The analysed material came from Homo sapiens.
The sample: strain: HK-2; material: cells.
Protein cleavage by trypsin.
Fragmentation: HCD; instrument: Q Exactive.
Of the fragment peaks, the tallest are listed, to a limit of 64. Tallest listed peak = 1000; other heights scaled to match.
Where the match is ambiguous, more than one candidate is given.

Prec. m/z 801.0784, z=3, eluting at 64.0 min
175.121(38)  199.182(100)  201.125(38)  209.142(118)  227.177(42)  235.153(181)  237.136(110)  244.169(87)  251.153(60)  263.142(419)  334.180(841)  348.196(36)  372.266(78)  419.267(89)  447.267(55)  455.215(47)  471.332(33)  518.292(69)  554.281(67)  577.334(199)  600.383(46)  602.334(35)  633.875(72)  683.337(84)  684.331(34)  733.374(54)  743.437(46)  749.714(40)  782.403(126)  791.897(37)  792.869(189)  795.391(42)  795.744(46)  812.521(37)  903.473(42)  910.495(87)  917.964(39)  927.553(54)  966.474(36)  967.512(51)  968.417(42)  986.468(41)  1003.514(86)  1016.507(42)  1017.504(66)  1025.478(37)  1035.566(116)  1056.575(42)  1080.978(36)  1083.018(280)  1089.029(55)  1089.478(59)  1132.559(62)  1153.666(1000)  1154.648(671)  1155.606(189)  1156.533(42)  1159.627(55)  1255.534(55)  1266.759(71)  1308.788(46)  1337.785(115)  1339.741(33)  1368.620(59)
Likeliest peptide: unassigned